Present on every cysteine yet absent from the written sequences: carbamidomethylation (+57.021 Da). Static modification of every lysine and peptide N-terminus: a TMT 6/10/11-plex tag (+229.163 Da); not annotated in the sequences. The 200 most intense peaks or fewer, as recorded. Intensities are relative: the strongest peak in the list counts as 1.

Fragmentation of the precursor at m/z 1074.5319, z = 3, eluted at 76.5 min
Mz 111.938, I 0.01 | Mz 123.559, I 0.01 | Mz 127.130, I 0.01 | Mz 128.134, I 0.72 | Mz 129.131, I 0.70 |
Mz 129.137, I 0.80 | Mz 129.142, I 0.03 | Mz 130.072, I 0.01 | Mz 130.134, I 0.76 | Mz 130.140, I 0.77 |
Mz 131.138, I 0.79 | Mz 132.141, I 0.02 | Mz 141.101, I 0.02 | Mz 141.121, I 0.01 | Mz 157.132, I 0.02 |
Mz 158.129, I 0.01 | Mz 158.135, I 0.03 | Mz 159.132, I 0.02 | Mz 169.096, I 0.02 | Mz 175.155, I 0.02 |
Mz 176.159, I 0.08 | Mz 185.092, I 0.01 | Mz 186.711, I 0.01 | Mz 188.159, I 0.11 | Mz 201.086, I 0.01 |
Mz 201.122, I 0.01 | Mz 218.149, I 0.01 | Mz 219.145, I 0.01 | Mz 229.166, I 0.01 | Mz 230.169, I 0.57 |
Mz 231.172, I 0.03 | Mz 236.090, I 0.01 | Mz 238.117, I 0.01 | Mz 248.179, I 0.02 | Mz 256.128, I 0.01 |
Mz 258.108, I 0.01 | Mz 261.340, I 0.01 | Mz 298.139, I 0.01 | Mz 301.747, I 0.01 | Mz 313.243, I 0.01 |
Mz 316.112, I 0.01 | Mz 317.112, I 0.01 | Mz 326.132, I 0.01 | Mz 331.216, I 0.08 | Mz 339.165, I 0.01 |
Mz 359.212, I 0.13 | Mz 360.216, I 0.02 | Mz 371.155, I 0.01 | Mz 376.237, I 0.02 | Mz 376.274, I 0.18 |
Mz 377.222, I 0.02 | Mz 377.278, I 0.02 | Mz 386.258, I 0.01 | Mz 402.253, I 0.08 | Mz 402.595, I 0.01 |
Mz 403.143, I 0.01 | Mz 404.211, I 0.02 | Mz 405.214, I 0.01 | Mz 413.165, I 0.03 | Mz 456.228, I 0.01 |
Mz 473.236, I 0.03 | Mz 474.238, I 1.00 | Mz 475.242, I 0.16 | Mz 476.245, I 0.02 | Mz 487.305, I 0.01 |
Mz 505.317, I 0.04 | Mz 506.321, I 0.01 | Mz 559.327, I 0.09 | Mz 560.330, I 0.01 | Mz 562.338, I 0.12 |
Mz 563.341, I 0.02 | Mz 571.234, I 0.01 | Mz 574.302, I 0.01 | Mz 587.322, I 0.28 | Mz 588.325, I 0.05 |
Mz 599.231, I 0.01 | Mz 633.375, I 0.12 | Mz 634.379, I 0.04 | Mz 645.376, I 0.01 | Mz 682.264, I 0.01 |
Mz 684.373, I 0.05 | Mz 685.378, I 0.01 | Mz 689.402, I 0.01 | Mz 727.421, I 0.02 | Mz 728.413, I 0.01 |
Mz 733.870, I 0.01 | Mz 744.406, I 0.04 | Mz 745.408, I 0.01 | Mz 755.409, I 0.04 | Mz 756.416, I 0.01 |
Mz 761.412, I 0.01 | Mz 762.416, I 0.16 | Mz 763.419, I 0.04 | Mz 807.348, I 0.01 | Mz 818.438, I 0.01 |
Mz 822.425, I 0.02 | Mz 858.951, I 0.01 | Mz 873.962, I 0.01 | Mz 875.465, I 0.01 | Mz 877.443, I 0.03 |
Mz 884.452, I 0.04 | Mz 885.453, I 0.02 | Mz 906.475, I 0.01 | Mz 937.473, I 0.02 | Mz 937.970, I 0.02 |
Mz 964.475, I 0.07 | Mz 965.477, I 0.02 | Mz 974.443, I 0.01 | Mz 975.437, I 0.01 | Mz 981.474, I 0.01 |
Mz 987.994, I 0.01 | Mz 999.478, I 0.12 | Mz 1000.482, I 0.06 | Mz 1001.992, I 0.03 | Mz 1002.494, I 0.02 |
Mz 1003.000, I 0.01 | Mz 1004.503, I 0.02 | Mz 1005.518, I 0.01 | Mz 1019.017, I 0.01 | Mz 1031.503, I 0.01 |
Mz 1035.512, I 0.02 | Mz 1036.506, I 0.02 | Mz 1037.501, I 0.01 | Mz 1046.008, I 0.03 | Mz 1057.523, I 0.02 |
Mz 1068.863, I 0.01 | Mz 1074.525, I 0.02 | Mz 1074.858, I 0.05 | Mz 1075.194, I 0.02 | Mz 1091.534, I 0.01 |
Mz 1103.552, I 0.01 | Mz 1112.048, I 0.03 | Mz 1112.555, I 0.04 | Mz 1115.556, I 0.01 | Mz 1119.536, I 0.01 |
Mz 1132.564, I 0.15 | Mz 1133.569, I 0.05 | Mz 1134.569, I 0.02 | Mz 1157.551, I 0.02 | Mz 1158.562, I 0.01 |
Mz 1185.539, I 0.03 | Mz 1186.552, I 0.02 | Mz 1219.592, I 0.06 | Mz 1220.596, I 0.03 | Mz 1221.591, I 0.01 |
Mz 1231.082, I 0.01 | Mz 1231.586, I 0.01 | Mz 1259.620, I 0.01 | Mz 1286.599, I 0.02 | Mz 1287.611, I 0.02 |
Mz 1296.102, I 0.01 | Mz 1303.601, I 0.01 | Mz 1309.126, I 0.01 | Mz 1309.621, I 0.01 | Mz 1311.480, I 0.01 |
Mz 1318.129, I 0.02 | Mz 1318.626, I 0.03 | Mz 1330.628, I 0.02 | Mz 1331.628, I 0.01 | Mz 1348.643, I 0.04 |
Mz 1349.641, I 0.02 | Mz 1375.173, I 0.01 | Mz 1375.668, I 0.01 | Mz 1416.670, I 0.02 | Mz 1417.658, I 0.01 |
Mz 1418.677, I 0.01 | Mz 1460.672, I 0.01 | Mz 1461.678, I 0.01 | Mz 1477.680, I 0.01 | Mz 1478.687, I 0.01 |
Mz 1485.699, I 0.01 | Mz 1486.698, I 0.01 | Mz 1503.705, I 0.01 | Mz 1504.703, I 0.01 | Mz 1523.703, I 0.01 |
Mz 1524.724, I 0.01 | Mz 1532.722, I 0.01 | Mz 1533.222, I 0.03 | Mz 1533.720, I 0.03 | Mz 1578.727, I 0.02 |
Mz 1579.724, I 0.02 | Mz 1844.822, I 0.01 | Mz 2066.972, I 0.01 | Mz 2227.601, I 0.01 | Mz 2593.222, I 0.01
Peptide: EDLPAEN[+0.9840]GETKTEESPASDEAGEK, confident
Calculated mass: 3220.5715 Da | Mass error: +0.7 ppm | Intensity explained: 88% | Backbone bonds with an ion: 22 of 23 | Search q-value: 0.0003 | Protein match: Non-histone chromosomal protein HMG-14 (HMGN1, P05114) | Protein positions: 72-95 | Species: Homo sapiens
Labelled peaks: 127.13 [reporter ion], 128.13 [reporter ion], 129.13 [reporter ion], 129.14 [reporter ion], 129.14 [reporter ion], 130.13 [reporter ion], 130.14 [reporter ion], 131.14 [reporter ion], 132.14 [reporter ion M+1], 141.10 [PA-CO internal], 169.10 [PA internal], 185.09 [SP internal], 201.09 [AE internal], 230.17 [cleaved tag], 231.17 [cleaved tag M+1], 238.12 [SPA-H2O internal], 256.13 [SPA internal], 258.11 [EAG internal], 298.14 [PAE internal], 316.11 [AEN[+0.9840] internal], 331.22 [a1+], 359.21 [b1+], 360.22 [b1+ M+1], 371.16 [PASD internal], 376.27 [y1+], 377.28 [y1+ M+1], 403.14 [N[+0.9840]GET internal], 413.17 [PAEN[+0.9840] internal], 456.23 [b2-H2O+], 474.24 [b2+], 475.24 [b2+ M+1], 476.25 [b2+ M+2], 487.31 [y2-H2O+], 505.32 [y2+], 506.32 [y2+ M+1], 559.33 [a3+], 560.33 [a3+ M+1], 562.34 [y3+], 563.34 [y3+ M+1], 571.23 [PASDEA internal], 587.32 [b3+], 588.33 [b3+ M+1], 599.23 [PAEN[+0.9840]GE internal], 633.38 [y4+], 634.38 [y4+ M+1], 645.38 [GETK internal], 684.37 [b4+], 685.38 [b4+ M+1], 689.40 [ETKT internal], 727.42 [a5+], 744.41 [y5-H2O+], 745.41 [y5-H2O+ M+1], 755.41 [b5+], 756.42 [b5+ M+1], 762.42 [y5+], 763.42 [y5+ M+1], 822.43 [b11++], 877.44 [y6+], 884.45 [b6+], 885.45 [b6+ M+1], 937.47 [b13++], 937.97 [b13++ M+1], 964.48 [y7+], 965.48 [y7+ M+1], 981.47 [b7-H2O+], 999.48 [b7+], 1000.48 [b7+ M+1], 1001.99 [b14++], 1002.49 [b14++ M+1], 1003.00 [b14++ M+2], 1019.02 [y15++], 1035.51 [y8+], 1074.53 [precursor+++], 1074.86 [precursor+++ M+1], 1075.19 [precursor+++ M+2], 1112.05 [y17++], 1112.56 [y17++ M+1], 1132.56 [y9+], 1133.57 [y9+ M+1], 1134.57 [y9+ M+2], 1157.55 [a9+], 1158.56 [a9+ M+1], 1185.54 [b9+], 1186.55 [b9+ M+1], 1219.59 [y10+], 1220.60 [y10+ M+1], 1221.59 [y10+ M+2], 1286.60 [b10+], 1287.61 [b10+ M+1], 1309.13 [y21-H2O++], 1309.62 [y21-H2O++ M+1], 1318.13 [y21++], 1318.63 [y21++ M+1], 1330.63 [b21++], 1348.64 [y11+], 1349.64 [y11+ M+1], 1477.68 [y12+], 1478.69 [y12+ M+1], 1578.73 [y13+], 1579.72 [y13+ M+1]

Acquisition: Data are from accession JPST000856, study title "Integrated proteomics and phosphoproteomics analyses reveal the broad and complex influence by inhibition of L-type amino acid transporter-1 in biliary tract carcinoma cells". The sample material stems from Homo sapiens. The sample: strain: KKU-213; material: biliary tract cancer cells; extract: whole proteome. Digested with trypsin. Tandem mass spectra were obtained on Q Exactive.